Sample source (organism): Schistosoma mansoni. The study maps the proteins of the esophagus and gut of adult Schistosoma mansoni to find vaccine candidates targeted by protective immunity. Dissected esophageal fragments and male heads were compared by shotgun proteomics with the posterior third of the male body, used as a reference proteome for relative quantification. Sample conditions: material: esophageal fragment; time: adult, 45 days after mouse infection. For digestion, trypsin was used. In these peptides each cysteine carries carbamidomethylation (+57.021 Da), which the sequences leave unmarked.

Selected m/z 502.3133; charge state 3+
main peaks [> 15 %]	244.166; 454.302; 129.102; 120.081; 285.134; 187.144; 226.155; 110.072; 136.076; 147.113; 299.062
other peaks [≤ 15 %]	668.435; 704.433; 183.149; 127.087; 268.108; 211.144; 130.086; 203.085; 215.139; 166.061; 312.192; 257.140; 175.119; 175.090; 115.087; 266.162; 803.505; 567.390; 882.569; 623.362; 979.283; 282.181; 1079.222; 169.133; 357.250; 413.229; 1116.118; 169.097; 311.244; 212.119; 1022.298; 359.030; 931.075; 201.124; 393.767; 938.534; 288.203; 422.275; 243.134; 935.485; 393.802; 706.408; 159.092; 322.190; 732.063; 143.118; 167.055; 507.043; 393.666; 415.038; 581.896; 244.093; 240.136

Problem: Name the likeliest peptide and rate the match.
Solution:
1. FHKPITLTIPLPK | 99%

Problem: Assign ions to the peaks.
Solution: 147.113 is y1, 244.166 is y2, 357.250 is y3, 454.302 is y4, 567.390 is y5, 668.435 is y6, 882.569 is y8, 285.134 is b2, 413.229 is b3, 623.362 is b5, 938.534 is b8, 129.102 is y1-H2O, 130.086 is y1-NH3, 226.155 is y2-H2O, 706.408 is b6-H2O, 257.140 is a2, 183.149 is int(PI-CO), 187.144 is int(IT-CO), 211.144 is int(PI), 215.139 is int(IT), 266.162 is int(HK), 312.192 is int(PIT), 110.072 is imm H, 120.081 is imm F

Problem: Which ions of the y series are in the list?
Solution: y1, y2, y3, y4, y5, y6 and y8.

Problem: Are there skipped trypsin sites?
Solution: None.